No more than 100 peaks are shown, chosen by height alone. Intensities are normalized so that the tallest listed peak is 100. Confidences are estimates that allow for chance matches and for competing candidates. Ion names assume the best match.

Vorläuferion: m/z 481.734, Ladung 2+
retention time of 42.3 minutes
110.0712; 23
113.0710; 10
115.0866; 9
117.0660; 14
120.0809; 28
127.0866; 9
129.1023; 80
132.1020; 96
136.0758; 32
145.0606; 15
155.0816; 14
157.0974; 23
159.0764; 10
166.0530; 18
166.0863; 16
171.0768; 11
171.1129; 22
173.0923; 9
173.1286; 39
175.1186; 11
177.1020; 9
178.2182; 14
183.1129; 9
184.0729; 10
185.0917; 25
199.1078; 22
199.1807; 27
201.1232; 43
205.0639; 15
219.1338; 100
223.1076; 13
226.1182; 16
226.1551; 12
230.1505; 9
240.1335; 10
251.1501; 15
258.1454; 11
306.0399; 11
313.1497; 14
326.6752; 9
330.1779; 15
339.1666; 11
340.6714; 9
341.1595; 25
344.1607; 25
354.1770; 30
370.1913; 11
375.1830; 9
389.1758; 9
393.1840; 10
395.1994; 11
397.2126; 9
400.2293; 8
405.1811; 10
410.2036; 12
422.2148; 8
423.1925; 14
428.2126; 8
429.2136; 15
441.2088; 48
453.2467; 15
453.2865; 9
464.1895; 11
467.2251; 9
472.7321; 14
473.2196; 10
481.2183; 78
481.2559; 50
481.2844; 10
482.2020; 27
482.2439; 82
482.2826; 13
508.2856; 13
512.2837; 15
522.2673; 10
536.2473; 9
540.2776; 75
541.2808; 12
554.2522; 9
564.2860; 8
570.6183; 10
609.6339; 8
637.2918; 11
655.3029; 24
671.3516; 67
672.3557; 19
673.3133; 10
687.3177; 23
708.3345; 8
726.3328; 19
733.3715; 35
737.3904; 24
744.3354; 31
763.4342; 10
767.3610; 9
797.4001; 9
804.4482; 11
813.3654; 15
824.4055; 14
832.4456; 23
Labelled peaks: 132.10 is y1; 219.13 is y2; 423.19 is y4; 185.09 is b2; 313.15 is b3; 441.21 is b4; 540.28 is b5; 687.32 is b6; 744.34 is b7; 201.12 is y2-H2O; 258.15 is y3-H2O; 405.18 is y4-H2O; 726.33 is b7-H2O; 813.37 is b8-H2O; 157.10 is a2; 512.28 is a5; 472.73 is precursor-H2O 2+; 473.22 is precursor-NH3 2+; 354.18 is internal PQQ; 453.25 is internal PQQV; 541.28 is b5 13C
Best hit: SPQQVM(ox)GSL
Probability correct: 99%
PTMs: oxidation on M6
Molecular formula: C39H67N11O15S
Backbone bonds with an ion: 7 of 8
Measured neutral mass: 961.453 Da
Order not shown by the fragments: S1-P2

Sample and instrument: Organism: Homo sapiens. No protease digestion was performed before the peptides were measured. Spectra were recorded on Orbitrap Fusion Lumos using HCD fragmentation.